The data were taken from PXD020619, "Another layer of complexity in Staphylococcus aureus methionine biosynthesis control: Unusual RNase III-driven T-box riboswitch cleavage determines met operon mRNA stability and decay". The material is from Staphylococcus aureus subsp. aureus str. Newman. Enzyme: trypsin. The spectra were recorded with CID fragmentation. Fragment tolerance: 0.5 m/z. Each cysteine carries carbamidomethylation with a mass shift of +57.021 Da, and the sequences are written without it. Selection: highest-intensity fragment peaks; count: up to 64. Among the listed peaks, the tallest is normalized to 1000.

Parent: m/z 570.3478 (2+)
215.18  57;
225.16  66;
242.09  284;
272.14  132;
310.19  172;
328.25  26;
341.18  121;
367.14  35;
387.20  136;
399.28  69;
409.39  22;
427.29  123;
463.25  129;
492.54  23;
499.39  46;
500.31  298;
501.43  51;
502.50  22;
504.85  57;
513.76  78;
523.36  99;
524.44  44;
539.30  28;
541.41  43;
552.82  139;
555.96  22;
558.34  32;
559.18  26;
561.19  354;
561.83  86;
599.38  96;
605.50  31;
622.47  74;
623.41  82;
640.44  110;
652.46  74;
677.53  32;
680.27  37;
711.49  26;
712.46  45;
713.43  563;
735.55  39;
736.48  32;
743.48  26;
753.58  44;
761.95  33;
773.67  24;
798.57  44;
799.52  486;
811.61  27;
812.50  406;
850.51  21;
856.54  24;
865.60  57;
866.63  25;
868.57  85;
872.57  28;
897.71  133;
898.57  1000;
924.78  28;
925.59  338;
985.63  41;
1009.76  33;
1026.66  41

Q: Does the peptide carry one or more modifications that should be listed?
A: Yes, record a heavy SILAC label on K10.

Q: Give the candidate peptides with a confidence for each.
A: IQVFEGVVIK(+8.01) (prob. 99%)

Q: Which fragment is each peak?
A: 898.57 [y8]; 799.52 [y7]; 561.19 [p-H2O^2]; 242.09 [b2]; 341.18 [b3]; 523.36 [y5]; 599.38 [b5-H2O]; 652.46 [y6]; 225.16 [b2-NH3]; 524.44 [y5 isotope]; 1026.66 [y9]; 985.63 [b9]; 367.14 [y3]; 872.57 [b8]